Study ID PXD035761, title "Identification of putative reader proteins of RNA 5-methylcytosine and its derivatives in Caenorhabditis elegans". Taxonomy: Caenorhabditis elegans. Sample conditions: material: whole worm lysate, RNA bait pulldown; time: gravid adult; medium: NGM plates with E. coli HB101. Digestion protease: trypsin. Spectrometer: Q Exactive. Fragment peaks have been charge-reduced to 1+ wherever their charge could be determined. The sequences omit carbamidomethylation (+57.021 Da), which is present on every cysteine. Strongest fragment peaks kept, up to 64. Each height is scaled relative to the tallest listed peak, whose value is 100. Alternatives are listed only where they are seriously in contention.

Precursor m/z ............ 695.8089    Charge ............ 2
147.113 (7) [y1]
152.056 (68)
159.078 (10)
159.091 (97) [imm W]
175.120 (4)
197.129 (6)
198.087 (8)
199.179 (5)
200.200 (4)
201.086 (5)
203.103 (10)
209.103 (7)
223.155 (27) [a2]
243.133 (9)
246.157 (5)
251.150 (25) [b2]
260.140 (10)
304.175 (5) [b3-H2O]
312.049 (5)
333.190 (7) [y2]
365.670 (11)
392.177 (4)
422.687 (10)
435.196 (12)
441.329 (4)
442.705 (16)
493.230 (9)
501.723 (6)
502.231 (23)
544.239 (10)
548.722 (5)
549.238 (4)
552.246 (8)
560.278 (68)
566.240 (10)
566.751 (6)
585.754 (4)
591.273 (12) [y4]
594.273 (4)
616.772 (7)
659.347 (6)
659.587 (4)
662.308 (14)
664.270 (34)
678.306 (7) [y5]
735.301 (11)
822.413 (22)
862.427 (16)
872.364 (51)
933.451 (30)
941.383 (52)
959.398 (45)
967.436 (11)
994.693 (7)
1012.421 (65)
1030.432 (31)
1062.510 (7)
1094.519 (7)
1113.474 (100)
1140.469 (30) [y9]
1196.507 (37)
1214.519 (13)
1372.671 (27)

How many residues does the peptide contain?
11 residues long.

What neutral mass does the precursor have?
Take the m/z, subtract 1.00728, multiply what remains by 2, and you get 1389.603 Da.

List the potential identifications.
HLAMEMSEEWK (very high)

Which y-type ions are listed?
y1, y2, y4, y5 and y9.

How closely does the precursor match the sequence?
Error in ppm: -1.8 (calculated m/z 695.8101).